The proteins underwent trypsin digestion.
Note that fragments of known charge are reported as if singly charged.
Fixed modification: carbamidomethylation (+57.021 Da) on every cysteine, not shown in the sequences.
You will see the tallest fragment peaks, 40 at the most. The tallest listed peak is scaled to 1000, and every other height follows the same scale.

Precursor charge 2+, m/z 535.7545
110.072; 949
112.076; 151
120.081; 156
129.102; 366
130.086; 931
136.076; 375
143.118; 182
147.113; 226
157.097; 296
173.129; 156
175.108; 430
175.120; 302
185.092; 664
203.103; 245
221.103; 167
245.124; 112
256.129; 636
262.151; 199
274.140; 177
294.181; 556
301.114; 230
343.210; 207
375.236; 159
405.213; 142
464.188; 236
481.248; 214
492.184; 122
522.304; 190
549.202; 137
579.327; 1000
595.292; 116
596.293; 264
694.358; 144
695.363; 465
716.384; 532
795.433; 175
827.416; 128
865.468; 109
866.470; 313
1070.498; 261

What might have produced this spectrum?
[-17.0265]-QDQHGFISR - high

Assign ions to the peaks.
110.072 Imm-H; 120.081 Imm-F; 175.120 y1; 245.124 y2-17; 262.151 y2; 375.236 y3; 405.213 GFIS internal; 464.188 a4; 492.184 b4; 522.304 y4; 549.202 b5; 579.327 y5; 716.384 y6; 827.416 y7-17; 1070.498 precursor

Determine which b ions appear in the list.
b4 and b5.

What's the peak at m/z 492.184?
The ion b4 gives the peak at m/z 492.184; it corresponds to the first 4 residues (QDQH), charge 1+.